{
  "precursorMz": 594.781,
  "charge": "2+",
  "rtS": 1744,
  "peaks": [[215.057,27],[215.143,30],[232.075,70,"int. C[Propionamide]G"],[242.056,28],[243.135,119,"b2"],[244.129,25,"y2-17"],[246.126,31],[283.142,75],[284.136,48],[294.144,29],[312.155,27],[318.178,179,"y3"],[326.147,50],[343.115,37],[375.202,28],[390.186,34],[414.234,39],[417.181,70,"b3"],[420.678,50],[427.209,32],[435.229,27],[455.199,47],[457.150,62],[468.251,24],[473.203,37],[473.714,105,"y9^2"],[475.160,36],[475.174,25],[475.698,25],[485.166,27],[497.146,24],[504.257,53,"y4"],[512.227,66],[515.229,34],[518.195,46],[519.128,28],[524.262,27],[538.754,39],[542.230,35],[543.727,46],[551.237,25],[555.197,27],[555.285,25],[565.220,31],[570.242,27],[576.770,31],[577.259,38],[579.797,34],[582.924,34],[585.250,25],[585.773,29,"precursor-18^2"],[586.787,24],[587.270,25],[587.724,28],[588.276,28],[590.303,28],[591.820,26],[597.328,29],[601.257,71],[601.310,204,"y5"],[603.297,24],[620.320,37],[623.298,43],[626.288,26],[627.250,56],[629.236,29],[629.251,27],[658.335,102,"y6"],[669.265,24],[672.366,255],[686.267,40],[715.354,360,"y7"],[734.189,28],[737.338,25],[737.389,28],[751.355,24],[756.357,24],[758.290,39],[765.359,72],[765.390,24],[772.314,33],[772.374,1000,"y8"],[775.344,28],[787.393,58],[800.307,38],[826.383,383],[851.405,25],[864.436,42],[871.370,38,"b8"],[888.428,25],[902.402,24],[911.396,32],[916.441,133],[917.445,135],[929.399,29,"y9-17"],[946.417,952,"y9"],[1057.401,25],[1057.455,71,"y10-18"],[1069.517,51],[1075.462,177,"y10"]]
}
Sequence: LEC[Propionamide]GGGPWGNK
Certainty: 99%
Modifications: propionamide on C3
Calculated mass: 1187.5393 Da
Bonds covered: 8 of 10
Species: Homo sapiens
Neutral mass: 1187.547 Da
Residues whose order the peaks leave open: G9-K11
Likely also present: C[Propionamide]VEDPETGLR [z=2] - 518.195: b4, 672.366: y6, 787.393: y7, 916.441: y8

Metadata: The material is from Homo sapiens. The proteins were cleaved with trypsin. The mass spectrometer used for acquisition was timsTOF Pro.